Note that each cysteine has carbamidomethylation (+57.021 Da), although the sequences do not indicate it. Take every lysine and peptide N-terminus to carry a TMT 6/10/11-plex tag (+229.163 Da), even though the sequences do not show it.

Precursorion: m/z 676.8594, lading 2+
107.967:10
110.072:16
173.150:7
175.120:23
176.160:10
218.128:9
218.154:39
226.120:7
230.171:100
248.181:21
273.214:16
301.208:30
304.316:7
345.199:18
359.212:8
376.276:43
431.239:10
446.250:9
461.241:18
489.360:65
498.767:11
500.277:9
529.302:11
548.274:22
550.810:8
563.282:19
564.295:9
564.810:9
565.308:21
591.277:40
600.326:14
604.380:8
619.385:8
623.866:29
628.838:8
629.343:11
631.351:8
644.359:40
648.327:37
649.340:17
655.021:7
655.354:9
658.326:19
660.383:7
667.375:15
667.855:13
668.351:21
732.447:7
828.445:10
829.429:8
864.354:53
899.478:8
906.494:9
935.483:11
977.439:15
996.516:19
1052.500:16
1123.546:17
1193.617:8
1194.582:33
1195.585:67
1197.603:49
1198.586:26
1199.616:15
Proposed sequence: ACCQDIK
Reliability: very high
Modified residues: only the fixed ones
Share of listed intensity explained: 32%
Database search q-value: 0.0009
From protein: pre-rRNA 2'-O-ribose RNA methyltransferase FTSJ3 (Ftsj3, Q5RJT2)
Residues: 292-298
Observed mass: 1351.704 Da
Fragment ions: [(230.171, "whole tag"), (489.360, "y2"), (864.354, "b5"), (376.276, "y1"), (301.208, "b1"), (668.351, "p-NH3^2+"), (461.241, "b2"), (1052.500, "y6"), (273.214, "a1"), (977.439, "b6"), (667.855, "p-H2O^2+"), (604.380, "y3"), (732.447, "y4")]

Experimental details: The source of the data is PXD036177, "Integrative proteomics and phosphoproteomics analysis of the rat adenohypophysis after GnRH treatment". Sample from Rattus norvegicus. Conditions of this sample: material: adenohypophysis; multiplexed conditions: negative control and GnRH (gonadorelin) treated. The enzyme used for digestion was trypsin. These are HCD spectra acquired on Q Exactive HF.